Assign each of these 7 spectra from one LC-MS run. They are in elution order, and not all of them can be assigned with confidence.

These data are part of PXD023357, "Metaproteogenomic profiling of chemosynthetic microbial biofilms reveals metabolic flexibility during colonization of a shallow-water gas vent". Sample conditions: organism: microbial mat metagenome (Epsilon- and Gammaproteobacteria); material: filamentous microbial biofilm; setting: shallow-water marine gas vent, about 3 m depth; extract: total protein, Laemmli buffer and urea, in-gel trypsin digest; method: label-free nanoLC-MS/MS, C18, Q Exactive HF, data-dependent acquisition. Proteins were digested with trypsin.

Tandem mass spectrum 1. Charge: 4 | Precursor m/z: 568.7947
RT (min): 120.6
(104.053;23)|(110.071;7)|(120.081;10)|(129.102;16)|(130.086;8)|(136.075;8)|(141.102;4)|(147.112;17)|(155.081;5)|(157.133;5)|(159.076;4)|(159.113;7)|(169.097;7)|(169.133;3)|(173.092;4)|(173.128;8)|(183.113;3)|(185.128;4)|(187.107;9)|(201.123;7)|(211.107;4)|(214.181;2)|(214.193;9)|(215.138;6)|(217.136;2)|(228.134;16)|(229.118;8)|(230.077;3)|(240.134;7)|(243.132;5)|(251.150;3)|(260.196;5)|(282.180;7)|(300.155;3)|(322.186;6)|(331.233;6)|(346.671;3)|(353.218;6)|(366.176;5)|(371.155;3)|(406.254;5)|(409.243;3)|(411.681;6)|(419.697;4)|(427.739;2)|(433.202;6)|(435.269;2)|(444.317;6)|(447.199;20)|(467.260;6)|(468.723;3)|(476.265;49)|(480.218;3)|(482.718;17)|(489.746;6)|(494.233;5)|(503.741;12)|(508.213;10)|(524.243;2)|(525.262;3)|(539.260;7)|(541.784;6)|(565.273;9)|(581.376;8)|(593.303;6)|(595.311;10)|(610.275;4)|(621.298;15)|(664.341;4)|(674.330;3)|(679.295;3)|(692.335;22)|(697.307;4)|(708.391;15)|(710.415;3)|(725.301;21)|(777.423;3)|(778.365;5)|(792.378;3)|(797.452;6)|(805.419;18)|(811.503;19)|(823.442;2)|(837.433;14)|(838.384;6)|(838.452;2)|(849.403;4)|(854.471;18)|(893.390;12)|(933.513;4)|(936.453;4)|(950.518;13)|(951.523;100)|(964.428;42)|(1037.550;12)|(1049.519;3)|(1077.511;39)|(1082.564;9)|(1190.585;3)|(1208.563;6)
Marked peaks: y(1) +K at 147.112; y(2) +L at 260.196; y(3) +A at 331.233; y(4) +L at 444.317; y(5) +H at 581.376; y(6) +E at 710.415; y(7) +S at 797.452; y(8) +G at 854.471; y(8)++ at 427.739; y(9) +P at 951.523; y(9)++ at 476.265; y(10) +M at 1082.564; y(10)++ at 541.784; b(2) +IN[Deamidated] at 229.118; b(3) +A at 300.155; b(8) at 838.384; b(8)++ at 419.697; b(10)++ +PA at 503.741; b(11) +A at 1077.511; b(11)++ at 539.260; b(12) +L at 1190.585; y(1)-H2O at 129.102; y(1)-NH3 at 130.086; y(9)-H2O at 933.513; y(9)-H2O++ at 467.260; b(2)-H2O at 211.107; a(2) at 201.123; a(11) at 1049.519; internal PA-CO at 141.102; internal PG at 155.081; internal AL-CO at 157.133; internal PA at 169.097; internal AL at 185.128; internal PAA at 240.134; internal HL at 251.150; internal HLA at 322.186; internal PAAL at 353.218; internal PGSE at 371.155; internal HLAL at 435.269; internal PGSEH at 508.213; internal PGSEHL at 621.298; imm M at 104.053; imm H at 110.071
Proposed sequence: IN[Deamidated]AVAHAC[Carbamidomethyl]PAALMPGSEHLALK (probable)
Chemical formula: C99H162N28O29S2
Matched intensity: 51%

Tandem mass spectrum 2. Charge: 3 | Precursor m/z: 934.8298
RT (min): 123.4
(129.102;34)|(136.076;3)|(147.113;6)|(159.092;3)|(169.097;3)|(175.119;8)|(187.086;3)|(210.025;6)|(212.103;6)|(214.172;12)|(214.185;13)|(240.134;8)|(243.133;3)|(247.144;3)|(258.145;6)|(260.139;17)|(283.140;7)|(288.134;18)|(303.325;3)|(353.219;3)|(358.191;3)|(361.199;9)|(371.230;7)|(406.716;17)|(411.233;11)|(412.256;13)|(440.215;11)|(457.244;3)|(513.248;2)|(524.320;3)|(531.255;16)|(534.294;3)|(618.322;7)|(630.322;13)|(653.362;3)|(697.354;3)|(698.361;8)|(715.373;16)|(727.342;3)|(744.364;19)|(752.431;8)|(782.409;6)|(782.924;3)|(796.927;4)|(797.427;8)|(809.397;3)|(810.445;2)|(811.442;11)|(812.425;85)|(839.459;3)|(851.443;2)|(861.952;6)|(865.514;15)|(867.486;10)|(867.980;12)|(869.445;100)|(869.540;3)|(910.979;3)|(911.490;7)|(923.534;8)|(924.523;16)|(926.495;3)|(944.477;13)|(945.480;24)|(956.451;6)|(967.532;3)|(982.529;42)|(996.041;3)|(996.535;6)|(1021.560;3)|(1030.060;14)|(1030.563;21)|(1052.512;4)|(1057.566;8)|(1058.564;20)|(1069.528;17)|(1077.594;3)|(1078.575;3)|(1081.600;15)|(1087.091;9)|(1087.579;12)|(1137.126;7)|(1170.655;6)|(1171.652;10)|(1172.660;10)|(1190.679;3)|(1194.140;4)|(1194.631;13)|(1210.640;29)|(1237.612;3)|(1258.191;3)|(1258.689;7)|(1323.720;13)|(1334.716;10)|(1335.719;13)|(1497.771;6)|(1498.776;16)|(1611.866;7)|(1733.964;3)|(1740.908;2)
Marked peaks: none
Proposed sequence: no confident match

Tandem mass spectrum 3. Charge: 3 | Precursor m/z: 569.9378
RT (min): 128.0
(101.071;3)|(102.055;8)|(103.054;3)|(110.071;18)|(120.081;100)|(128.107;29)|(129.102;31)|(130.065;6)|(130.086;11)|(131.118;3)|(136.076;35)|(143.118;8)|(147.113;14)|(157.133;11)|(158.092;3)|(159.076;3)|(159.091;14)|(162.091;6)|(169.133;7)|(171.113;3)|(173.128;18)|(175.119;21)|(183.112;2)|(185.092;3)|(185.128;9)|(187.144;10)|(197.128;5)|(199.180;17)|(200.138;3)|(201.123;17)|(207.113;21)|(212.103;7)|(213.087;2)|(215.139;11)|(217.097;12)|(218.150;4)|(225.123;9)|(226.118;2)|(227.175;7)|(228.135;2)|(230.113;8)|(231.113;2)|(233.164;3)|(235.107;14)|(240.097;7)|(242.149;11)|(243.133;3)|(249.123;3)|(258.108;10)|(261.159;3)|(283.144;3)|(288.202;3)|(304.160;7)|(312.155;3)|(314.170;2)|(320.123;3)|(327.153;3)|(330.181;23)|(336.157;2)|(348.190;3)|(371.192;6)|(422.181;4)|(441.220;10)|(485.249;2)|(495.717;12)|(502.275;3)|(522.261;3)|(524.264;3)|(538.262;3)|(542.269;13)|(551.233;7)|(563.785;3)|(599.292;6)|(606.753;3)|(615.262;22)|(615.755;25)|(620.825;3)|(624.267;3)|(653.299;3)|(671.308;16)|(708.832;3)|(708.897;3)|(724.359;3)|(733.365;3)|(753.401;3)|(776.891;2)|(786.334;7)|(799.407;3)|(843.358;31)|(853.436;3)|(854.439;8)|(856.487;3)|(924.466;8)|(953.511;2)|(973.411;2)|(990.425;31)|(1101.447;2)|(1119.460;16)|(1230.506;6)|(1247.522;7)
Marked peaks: y(1) +K at 147.113; y(6) at 786.334; y(7) +G at 843.358; y(7)++ at 422.181; y(8) +F at 990.425; y(8)++ at 495.717; y(9) +E at 1119.460; y(10) +Q at 1247.522; y(10)++ at 624.267; b(2) +FS at 235.107; b(3) +L at 348.190; y(1)-H2O at 129.102; y(1)-NH3 at 130.086; y(8)-NH3 at 973.411; y(9)-H2O at 1101.447; y(9)-H2O++ at 551.233; y(10)-NH3 at 1230.506; y(10)-H2O++ at 615.262; y(10)-NH3++ at 615.755; b(2)-H2O at 217.097; b(3)-H2O at 330.181; a(2) at 207.113; internal SL-CO at 173.128; internal SL-H2O at 183.112; internal LL-CO at 199.180; internal SL at 201.123; internal LL at 227.175; internal QE-CO at 230.113; internal QE-H2O at 240.097; internal LQ at 242.149; internal QE at 258.108; internal LQE at 371.192; imm Q at 101.071; imm E at 102.055; imm H at 110.071; imm F at 120.081
Proposed sequence: FSLLQEFGNENH[Oxidation]EK (likely)

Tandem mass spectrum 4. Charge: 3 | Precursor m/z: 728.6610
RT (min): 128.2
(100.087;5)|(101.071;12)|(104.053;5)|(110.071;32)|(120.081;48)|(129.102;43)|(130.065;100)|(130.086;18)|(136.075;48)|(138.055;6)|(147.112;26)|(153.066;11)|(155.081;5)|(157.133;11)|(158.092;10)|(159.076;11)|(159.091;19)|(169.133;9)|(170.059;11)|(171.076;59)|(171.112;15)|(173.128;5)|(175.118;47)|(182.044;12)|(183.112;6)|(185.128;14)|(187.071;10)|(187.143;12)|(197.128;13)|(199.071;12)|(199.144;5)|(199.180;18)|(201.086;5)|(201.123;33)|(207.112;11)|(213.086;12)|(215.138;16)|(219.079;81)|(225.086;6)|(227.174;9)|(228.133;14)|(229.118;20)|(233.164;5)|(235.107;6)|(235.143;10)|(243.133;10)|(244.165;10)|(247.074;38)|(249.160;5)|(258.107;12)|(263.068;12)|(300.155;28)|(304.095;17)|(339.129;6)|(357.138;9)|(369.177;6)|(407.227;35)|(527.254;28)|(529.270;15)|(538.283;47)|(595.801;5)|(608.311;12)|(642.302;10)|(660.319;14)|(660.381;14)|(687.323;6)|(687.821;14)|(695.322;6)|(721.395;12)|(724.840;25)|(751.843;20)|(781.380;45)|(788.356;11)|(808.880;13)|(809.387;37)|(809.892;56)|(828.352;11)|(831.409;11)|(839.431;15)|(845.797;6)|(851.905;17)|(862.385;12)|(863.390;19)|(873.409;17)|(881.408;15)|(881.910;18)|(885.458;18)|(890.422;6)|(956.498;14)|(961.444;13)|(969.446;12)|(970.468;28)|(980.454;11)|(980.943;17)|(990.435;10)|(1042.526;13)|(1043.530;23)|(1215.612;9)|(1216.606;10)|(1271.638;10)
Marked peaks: y(1) +R at 175.118; y(4) +PQE at 529.270; y(8)++ at 538.283; y(9)++ +D at 595.801; y(10)++ +E at 660.319; y(11)++ +E at 724.840; y(12)++ +L at 781.380; y(13)++ +W[Dioxidation] at 890.422; y(15)++ +GT at 969.446; b(2) +DM at 247.074; b(3) +G at 304.095; b(13)++ at 828.352; y(1)-NH3 at 158.092; y(6)-NH3 at 831.409; y(13)-H2O++ at 881.408; y(13)-NH3++ at 881.910; a(2) at 219.079; imm Q at 101.071; imm M at 104.053; imm Y at 136.075; imm W at 159.091
Proposed sequence: DMGTW[Dioxidation]LEEDNIYRPQER (probable)
Chemical formula: C92H138N26O34S
Matched intensity: 28%

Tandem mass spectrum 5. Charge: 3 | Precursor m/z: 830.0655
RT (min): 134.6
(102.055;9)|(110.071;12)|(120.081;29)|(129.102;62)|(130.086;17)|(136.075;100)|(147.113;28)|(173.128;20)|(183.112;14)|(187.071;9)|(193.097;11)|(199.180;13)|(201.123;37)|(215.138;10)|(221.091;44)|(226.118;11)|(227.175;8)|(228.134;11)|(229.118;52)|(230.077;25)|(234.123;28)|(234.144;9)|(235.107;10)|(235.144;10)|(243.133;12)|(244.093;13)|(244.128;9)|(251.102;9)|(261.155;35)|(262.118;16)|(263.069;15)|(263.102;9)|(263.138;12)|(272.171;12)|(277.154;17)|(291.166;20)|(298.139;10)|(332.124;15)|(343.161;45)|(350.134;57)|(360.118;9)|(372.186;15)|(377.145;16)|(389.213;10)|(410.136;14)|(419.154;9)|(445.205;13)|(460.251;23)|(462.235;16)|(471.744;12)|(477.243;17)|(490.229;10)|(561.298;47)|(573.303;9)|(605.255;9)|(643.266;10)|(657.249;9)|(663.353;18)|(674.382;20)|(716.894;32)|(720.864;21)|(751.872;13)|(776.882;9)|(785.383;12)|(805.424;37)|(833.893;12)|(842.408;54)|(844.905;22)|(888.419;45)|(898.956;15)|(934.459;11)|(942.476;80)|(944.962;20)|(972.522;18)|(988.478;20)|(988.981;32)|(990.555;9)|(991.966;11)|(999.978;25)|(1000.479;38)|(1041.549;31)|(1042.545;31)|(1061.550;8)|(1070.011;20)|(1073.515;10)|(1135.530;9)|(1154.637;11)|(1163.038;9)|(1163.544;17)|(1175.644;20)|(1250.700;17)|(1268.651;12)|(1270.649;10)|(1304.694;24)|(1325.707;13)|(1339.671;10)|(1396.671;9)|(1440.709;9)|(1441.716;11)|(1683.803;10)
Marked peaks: y(1) +K at 147.113; y(2) +S at 234.144; y(3) +G at 291.166; y(4) +W at 477.243; y(8) at 990.555; y(11) +AYD at 1339.671; y(12)++ +Y at 751.872; y(14)++ +GE at 844.905; y(15)++ +S at 888.419; y(16)++ +L at 944.962; y(17)++ +S at 988.478; y(18)++ +Y at 1070.011; b(2) +YG at 221.091; y(1)-H2O at 129.102; y(1)-NH3 at 130.086; y(5)-NH3 at 573.303; a(2) at 193.097; internal GEY-H2O at 332.124; internal GEY at 350.134; imm E at 102.055; imm F at 120.081; imm Y at 136.075; y(17)++ 13C at 988.981
Proposed sequence: YGKYSLSGEYAYDRPFLWGSK selected as M+1 (probable)
Chemical formula: C118H163N27O33
Matched intensity: 31%

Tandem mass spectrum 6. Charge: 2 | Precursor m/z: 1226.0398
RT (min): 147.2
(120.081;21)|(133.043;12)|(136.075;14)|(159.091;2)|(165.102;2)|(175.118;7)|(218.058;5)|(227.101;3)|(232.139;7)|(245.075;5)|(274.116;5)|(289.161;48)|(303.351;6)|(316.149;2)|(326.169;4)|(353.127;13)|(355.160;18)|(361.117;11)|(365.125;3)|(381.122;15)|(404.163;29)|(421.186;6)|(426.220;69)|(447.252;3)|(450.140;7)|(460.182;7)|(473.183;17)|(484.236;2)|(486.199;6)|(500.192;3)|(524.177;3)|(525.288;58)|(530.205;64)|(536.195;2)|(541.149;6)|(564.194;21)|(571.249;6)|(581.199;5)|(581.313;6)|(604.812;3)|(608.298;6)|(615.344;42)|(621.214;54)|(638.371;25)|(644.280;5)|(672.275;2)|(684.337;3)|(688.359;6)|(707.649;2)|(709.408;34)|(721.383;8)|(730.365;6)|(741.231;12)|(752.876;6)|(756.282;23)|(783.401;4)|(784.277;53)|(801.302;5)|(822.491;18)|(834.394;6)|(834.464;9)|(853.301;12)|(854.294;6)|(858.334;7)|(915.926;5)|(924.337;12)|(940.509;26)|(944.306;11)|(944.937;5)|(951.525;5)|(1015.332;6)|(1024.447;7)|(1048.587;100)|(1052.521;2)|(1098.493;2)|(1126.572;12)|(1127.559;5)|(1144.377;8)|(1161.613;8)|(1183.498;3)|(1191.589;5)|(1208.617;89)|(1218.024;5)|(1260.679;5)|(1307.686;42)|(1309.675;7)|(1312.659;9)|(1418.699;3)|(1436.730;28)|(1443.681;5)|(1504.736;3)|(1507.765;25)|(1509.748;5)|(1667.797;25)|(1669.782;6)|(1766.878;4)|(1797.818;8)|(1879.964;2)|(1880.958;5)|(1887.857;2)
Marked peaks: y(1) +R at 175.118; y(2) +G at 232.139; y(3) +G at 289.161; y(4) +H at 426.220; y(5) +V at 525.288; y(6) +I at 638.371; y(7) +A at 709.408; y(8) +L at 822.491; y(9) +E at 951.525; y(10) +P at 1048.587; y(11) +C[Carbamidomethyl] at 1208.617; y(11)++ at 604.812; y(12) +V at 1307.686; y(13) +E at 1436.730; y(14) +A at 1507.765; y(15) +C[Carbamidomethyl] at 1667.797; y(15)++ at 834.394; y(16)++ +Y at 915.926; b(3) +C[Pyro-carbamidomethyl]IF at 404.163; b(4) +C[Carbamidomethyl] at 564.194; b(5) +G at 621.214; b(6) +Y at 784.277; b(7) +C[Carbamidomethyl] at 944.306; b(9) +AE at 1144.377; y(11)-NH3 at 1191.589; a(4) at 536.195; a(6) at 756.282; internal C[Carbamidomethyl]G at 218.058; internal PE at 227.101; internal C[Carbamidomethyl]AE at 361.117; internal FC[Carbamidomethyl]G at 365.125; internal C[Carbamidomethyl]GY at 381.122; internal IFC[Carbamidomethyl] at 421.186; internal C[Carbamidomethyl]AEV at 460.182; internal EVC[Carbamidomethyl]P at 486.199; internal YC[Carbamidomethyl]AE at 524.177; internal C[Carbamidomethyl]GYC[Carbamidomethyl] at 541.149; imm F at 120.081; imm C(cam) at 133.043; imm Y at 136.075
Proposed sequence: C[Pyro-carbamidomethyl]IFC[Carbamidomethyl]GYC[Carbamidomethyl]AEVC[Carbamidomethyl]PELAIVHGGR (likely)

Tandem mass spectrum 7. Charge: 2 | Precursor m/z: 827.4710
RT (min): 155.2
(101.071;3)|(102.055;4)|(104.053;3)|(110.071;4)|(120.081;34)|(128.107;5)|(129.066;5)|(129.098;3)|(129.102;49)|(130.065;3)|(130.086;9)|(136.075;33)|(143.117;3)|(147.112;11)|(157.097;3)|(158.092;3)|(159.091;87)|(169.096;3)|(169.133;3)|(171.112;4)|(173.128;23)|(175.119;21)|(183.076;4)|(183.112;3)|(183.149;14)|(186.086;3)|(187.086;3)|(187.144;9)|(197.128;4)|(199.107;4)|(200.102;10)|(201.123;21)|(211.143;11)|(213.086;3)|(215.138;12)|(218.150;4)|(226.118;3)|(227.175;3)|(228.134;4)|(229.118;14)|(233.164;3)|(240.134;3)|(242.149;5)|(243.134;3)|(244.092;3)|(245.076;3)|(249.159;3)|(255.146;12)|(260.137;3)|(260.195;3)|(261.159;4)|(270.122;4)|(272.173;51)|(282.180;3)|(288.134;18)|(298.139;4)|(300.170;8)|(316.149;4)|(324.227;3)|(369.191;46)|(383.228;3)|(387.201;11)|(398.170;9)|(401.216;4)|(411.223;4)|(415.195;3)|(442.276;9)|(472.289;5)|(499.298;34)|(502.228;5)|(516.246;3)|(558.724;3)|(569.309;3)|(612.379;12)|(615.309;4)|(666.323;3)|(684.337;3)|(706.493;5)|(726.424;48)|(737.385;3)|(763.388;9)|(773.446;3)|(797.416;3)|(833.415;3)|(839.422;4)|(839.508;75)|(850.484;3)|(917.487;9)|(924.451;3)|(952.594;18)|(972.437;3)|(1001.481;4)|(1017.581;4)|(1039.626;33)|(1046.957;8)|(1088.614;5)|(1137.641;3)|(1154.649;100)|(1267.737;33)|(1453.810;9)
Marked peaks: none
Proposed sequence: unknown